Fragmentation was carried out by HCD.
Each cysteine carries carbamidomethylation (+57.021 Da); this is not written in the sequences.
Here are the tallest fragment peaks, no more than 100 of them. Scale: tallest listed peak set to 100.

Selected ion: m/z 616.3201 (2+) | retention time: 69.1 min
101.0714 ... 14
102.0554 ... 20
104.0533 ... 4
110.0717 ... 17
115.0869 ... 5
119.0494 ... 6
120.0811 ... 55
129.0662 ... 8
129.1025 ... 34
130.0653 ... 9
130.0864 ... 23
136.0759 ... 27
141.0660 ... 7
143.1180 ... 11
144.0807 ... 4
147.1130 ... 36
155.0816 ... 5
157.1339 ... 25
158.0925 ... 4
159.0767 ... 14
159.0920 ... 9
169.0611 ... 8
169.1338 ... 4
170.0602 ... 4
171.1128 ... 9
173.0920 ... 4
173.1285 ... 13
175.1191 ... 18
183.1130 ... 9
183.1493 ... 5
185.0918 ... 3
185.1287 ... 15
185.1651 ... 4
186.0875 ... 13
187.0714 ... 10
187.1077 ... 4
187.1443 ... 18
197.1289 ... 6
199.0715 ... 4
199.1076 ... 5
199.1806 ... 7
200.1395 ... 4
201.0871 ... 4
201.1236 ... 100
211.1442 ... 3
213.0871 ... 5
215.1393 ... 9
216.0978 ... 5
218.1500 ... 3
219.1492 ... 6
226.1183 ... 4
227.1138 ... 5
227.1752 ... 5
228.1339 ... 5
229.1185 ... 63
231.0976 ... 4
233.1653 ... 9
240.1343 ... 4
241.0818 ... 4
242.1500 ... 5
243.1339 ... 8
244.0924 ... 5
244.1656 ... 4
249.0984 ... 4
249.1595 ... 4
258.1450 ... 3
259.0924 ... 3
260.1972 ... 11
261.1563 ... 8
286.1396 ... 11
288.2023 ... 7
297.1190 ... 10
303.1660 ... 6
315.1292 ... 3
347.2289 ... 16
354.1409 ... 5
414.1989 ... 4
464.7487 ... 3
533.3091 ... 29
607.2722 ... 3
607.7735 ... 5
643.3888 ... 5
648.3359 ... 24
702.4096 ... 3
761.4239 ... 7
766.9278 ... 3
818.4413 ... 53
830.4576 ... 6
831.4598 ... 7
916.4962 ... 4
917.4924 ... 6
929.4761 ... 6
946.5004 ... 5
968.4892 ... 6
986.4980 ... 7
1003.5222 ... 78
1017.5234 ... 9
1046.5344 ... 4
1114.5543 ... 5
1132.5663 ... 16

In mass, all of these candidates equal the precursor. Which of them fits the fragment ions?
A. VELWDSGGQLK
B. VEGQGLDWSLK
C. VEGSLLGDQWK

It's B: VEGQGLDWSLK.

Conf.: 0.99
Ion assignments:
ion	m/z
imm. Q	101.0714
imm. E	102.0554
y1-H2O	129.1025
y1-NH3	130.0864
internal-GL-CO	143.1180
y1	147.1130
internal-GQ-CO	158.0925
internal-EG-CO	159.0767
imm. W	159.0920
internal-EG-H2O	169.0611
internal-GL	171.1128
internal-GQ	186.0875
internal-EG	187.0714
a2	201.1236
b2	229.1185
a3	258.1450
y2	260.1972
b3	286.1396
internal-EGQ-H2O	297.1190
internal-EGQ	315.1292
y3	347.2289
b4	414.1989
y8-H2O^2	464.7487
y4	533.3091
y5	648.3359
y6	761.4239
y7	818.4413
y8-NH3	929.4761
y8	946.5004
y9-NH3	986.4980
y9	1003.5222
y10-H2O	1114.5543
y10	1132.5663